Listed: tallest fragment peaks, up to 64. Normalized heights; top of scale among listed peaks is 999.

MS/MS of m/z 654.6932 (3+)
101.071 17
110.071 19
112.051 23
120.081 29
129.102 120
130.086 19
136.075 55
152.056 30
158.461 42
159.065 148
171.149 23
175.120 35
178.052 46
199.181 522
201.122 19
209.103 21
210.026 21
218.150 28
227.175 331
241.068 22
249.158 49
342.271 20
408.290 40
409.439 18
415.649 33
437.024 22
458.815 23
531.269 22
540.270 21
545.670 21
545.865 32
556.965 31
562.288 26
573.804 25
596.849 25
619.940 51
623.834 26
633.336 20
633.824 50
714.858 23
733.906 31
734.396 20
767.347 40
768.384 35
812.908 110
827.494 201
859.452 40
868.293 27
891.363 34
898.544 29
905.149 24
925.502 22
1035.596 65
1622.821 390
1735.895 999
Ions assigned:
218.15,y2
827.49,y8
898.54,y9
1035.60,y10
768.38,y15++
1622.82,y16
1735.90,y17
227.18,b2
129.10,y1-H2O
130.09,y1-NH3
201.12,y2-NH3
859.45,y17-H2O++
199.18,a2
209.10,internal HA
101.07,Imm-Q
110.07,Imm-H
What it could be:
1) ILLSNDDGVHAPGIQTLAK [90%]
Share of listed intensity explained: 68%
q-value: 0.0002
Source protein: 5'/3'-nucleotidase SurE (surE, P0A842)
Residues: 3-21
Protein's organism: Escherichia coli

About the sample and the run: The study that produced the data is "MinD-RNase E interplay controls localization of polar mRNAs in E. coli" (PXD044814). Sample organism: Escherichia coli. The sample: strain: chi1488 (minicell-producing); material: minicells (cell poles); extract: anti-GFP pull-down of MS2-GFP-bound RNA, on-bead tryptic digest. Protease: trypsin. Which instrument? Q Exactive Plus. Fragment peaks have been charge-reduced to 1+ wherever their charge could be determined.